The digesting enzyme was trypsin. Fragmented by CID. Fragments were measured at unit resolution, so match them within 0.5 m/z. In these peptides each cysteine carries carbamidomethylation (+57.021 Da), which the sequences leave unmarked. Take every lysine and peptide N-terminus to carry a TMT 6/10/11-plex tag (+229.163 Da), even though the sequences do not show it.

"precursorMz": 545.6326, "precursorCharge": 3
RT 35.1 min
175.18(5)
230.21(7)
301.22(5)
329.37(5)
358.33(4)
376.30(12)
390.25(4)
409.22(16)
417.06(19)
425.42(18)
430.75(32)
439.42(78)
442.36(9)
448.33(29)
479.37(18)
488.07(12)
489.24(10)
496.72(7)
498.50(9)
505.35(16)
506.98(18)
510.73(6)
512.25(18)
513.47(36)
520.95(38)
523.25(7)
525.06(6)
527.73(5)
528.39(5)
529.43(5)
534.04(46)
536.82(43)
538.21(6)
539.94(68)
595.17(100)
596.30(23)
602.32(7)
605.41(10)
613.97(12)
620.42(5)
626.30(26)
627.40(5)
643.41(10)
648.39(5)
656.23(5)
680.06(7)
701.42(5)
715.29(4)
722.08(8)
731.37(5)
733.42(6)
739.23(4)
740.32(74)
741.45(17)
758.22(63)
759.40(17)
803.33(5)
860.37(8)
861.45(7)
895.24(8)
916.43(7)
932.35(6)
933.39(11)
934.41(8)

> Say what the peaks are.
409.22: y3+
538.21: y4+
595.17: y5+
758.22: y6+
895.24: y7+
448.33: y7++
505.35: y8++
442.36: b2+
626.30: b4+
740.32: b5+
439.42: b6++
520.95: b7++
613.97: b9++
860.37: b6-NH3+
301.22: a1+
512.25: b7-NH3++ or b7-H2O++
596.30: y5+ M+1
627.40: b4+ M+1
741.45: b5+ M+1
759.40: y6+ M+1

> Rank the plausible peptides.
{"VIAINHYGESFR": 0.99}

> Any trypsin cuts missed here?
Missed sites: 0.

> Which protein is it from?
Cell adhesion molecule-related/down-regulated by oncogenes (CDON, Q4KMG0), residues 795 to 806.